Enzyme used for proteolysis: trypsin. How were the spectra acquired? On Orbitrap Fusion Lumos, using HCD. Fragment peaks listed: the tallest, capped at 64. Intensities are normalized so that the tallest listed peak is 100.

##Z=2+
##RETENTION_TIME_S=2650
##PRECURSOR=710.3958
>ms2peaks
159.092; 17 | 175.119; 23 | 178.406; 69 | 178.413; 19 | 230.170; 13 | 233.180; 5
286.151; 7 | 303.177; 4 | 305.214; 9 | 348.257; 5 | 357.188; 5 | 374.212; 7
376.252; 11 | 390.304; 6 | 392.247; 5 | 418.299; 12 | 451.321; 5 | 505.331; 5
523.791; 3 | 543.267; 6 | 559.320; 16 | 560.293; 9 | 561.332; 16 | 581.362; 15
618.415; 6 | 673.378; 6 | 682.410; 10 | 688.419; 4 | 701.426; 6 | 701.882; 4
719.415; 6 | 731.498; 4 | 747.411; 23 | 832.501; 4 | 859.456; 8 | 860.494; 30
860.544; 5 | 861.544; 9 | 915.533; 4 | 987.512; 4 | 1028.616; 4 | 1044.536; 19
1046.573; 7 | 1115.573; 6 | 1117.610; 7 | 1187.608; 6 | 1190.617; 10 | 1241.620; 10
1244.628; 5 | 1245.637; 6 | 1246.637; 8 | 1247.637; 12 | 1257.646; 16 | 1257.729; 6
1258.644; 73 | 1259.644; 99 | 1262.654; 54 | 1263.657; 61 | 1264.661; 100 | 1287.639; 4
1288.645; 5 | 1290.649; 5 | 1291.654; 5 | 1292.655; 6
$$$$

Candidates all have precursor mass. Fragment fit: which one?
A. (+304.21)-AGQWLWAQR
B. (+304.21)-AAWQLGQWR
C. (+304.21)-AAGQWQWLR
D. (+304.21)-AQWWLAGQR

(A)

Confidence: almost certain
Peak annotations: immonium W (159.092); y1 (175.119); y2-NH3 (286.151); y2 (303.177); intact tag (305.214); a1 (348.257); y3-NH3 (357.188); y3 (374.212); b1 (376.252); y4-NH3 (543.267); y4 (560.293); b3 (561.332); y5 (673.378); precursor-NH3++ (701.882); a4 (719.415); b4 (747.411); a5 (832.501); y6 (859.456); b5 (860.494); y7 (987.512); y8 (1044.536); b6 (1046.573); b7 (1117.610)